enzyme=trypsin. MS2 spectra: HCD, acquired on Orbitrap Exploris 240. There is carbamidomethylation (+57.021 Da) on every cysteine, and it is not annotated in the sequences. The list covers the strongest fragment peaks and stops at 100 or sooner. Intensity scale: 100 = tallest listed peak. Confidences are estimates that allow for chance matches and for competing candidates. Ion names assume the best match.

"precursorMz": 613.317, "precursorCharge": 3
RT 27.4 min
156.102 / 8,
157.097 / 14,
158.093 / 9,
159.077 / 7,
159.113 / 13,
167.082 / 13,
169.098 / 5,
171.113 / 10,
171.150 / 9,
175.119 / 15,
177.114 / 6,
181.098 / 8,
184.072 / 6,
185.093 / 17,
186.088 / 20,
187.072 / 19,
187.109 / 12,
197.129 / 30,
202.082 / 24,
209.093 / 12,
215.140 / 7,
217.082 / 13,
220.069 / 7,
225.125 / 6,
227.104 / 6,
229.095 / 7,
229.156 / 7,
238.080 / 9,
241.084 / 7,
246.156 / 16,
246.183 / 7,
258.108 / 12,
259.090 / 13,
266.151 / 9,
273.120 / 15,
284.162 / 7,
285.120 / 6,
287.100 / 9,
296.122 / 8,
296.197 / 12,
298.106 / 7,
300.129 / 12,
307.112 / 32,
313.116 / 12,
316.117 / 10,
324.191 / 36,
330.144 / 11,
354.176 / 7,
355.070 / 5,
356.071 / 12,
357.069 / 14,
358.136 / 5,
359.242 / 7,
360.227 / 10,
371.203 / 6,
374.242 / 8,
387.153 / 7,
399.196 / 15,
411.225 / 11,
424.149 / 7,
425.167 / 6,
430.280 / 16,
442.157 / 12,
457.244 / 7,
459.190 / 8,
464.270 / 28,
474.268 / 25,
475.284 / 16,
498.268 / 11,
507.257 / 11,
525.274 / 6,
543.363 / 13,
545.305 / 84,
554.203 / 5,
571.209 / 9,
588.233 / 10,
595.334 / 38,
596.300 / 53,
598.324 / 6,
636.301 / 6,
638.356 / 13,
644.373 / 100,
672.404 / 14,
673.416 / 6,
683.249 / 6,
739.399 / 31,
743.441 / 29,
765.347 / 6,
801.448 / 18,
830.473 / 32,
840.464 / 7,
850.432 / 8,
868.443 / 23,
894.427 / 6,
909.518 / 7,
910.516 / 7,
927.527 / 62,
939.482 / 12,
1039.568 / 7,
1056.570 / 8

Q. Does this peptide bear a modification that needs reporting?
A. Yes. Modification(s): cyclisation to pyroglutamate on the N-terminus.

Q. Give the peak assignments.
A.
246.183: y2
360.227: y3
474.268: y4
545.305: y5
644.373: y6
743.441: y7
830.473: y8
927.527: y9
464.270: y9^2+
1056.570: y10
225.125: b2
324.191: b3
411.225: b4
525.274: b5
596.300: b6
229.156: y2-NH3
457.244: y4-NH3
909.518: y9-H2O
507.257: b5-H2O
636.301: b7-NH3
765.347: b8-NH3
197.129: a2
296.197: a3
157.097: int PS-CO
158.093: int NA-CO
159.077: int GE-CO
159.113: int VS-CO
167.082: int PS-H2O
169.098: int VS-H2O
171.113: int VA
184.072: int SN-H2O
185.093: int PS
186.088: int NA
187.072: int GE
187.109: int VS
202.082: int SN
209.093: int EP-H2O
227.104: int EP
229.095: int NN
258.108: int AGE
266.151: int PSV-H2O
273.120: int SNA
284.162: int PSV
298.106: int GEE-H2O
300.129: int ANN
316.117: int GEE
330.144: int SNAG
387.153: int AGEE
910.516: y9-H2O isotope

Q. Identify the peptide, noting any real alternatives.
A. (pyro)-QIVSNAGEEPSVVANNVK - 0.99
Further peaks fit a co-eluting peptide: GDNAETYTGGLK [z=2] - b3 287.100, b4 358.136, y4 374.242, y5 475.284, y6 638.356, y7 739.399, y8 868.443, y9 939.482